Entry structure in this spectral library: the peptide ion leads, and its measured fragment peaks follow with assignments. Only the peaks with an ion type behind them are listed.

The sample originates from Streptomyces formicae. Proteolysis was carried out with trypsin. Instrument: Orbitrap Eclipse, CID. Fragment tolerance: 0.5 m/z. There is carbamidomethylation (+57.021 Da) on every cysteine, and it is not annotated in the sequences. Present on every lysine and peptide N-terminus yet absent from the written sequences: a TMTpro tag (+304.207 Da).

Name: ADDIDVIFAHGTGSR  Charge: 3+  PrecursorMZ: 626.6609
307.6 | 243 "y(6)++"; 416.7 | 230 "y(8)++"; 420.2 | 128 "y(4)"; 463.3 | 286 "a(2) or y(13)+++"; 467.2 | 389 "b(6)++";
473.2 | 191 "y(9)++ or b(2)-H2O"; 477.3 | 707 "y(5)"; 491.3 | 780 "b(2)"; 522.8 | 414 "y(10)++"; 523.9 | 591 "b(7)++";
606.3 | 282 "b(3)"; 614.3 | 830 "y(6)"; 615.2 | 289 "y(6) isotope"; 685.4 | 533 "y(7)"; 686.3 | 218 "y(7) isotope";
701.5 | 179 "b(10)++ or b(4)-H2O"; 832.5 | 669 "y(8)"; 833.3 | 324 "y(8) isotope"; 834.4 | 1000 "b(5)"; 835.4 | 238 "b(5) isotope";
933.5 | 698 "b(6)"; 945.5 | 213 "y(9)"; 1046.5 | 254 "b(7)"; 1264.7 | 176 "b(9)"
Confidence in the match: 99%

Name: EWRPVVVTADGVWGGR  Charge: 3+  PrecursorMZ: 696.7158
388.7 | 130 "b(3)++"; 434.3 | 340 "b(1)"; 631.3 | 1000 "y(6)"; 632.3 | 399 "y(6) isotope"; 729.4 | 801 "b(10)++";
746.4 | 125 "y(7)"; 759.4 | 77 "b(3)-NH3"; 807.9 | 83 "b(12)++"; 817.4 | 89 "y(8)"; 828.4 | 761 "y(15)++";
901.0 | 78 "b(13)++"; 918.4 | 88 "y(9)"; 957.9 | 93 "b(15)++"; 1017.4 | 79 "y(10)"; 1312.7 | 89 "y(13)"
Confidence in the match: 99%

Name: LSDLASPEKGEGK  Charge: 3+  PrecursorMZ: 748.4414
418.3 | 316 "b(1)"; 508.3 | 269 "y(2)"; 563.8 | 287 "y(5)++"; 620.4 | 553 "b(3)"; 621.4 | 131 "b(3) isotope";
677.0 | 1000 "y(7)++"; 694.5 | 294 "y(4)"; 720.5 | 720 "y(8)++"; 775.4 | 216 "b(9)++"; 804.4 | 439 "b(5) or b(10)++";
812.5 | 508 "y(10)++"; 869.0 | 289 "b(11)++"; 891.5 | 335 "b(6)"; 913.5 | 320 "y(12)++"; 970.6 | 125 "b(7)-H2O";
1117.6 | 162 "b(8)"
Confidence in the match: 99%